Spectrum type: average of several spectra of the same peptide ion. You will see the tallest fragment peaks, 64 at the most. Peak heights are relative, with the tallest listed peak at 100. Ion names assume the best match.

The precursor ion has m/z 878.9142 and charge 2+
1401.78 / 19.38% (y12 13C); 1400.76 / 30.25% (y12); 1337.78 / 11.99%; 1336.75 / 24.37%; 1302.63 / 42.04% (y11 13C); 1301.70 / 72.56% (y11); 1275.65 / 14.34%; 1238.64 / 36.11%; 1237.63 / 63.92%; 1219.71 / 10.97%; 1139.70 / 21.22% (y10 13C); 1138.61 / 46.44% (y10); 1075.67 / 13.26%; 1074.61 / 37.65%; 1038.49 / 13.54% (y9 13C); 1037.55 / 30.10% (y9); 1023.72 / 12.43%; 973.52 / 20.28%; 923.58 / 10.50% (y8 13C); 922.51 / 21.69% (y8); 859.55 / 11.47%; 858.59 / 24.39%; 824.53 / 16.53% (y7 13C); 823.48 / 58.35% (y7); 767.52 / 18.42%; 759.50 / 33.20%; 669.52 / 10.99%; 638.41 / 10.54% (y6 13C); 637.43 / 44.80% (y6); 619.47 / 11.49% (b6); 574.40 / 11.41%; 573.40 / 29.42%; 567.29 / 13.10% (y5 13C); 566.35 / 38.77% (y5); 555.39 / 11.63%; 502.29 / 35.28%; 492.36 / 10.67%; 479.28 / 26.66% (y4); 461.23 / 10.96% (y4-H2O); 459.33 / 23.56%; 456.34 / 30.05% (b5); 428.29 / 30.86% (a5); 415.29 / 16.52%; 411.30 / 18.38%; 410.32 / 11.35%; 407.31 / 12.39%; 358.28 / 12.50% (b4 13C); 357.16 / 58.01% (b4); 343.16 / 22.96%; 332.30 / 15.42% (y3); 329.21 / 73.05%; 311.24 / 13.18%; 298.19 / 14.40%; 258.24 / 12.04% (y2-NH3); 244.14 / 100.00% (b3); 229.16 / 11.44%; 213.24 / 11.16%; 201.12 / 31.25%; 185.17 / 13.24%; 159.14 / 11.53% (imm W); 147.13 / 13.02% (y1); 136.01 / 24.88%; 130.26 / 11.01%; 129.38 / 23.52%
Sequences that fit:
1) GADIVYTDVWASM[+15.9949]GQK - 99%
PTMs: oxidation on M13 | Molecular formula: C77H117N19O26S | Theoretical neutral mass: 1755.8138 Da | Cleavages seen: 12 of 15

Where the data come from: The origin of the sample is Zea mays. Which fragmentation method? HCD. MS2 resolution: low (0.5 m/z tolerance).